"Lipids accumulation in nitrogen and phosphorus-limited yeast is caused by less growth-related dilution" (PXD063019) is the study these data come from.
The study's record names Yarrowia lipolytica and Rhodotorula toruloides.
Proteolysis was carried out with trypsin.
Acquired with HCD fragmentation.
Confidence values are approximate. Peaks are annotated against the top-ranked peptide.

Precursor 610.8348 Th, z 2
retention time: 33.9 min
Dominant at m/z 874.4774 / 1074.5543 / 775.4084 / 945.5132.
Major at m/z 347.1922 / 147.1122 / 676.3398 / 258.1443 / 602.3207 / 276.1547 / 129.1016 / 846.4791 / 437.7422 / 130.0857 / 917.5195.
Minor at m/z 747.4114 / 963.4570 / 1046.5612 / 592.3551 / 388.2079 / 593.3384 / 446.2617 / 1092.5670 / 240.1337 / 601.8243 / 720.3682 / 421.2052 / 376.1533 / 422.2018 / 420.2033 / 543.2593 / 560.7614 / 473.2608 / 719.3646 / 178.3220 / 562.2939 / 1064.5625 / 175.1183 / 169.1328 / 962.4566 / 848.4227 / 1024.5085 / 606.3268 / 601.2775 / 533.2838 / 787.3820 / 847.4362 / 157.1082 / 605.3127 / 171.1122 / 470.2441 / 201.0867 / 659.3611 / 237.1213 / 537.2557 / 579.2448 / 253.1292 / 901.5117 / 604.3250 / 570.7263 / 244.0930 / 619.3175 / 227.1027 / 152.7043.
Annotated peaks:
- 874.48: b7
- 1074.55: b9
- 775.41: b6
- 945.51: b8
- 347.19: y3
- 147.11: y1
- 676.34: b5
- 258.14: y2-18
- 602.32: precursor-17^2
- 276.15: y2
- 129.10: y1-18
- 846.48: a7
- 437.74: b7^2
- 130.09: y1-17
- 917.52: a8
- 747.41: a6
- 1046.56: a9
- 388.21: b6^2
- 446.26: y4
- 601.82: precursor-18^2
- 473.26: b8^2
- 562.29: b4
- 1064.56: y9
- 171.11: internal-VA
- 201.09: internal-AE
- 244.09: internal-EN
Shortlist:
1) RYLENVVAEK (secure)
Modified residues: none
Share of listed intensity explained: 72%
Bond coverage: 7 of 9
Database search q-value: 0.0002
Measured neutral mass: 1219.655 Da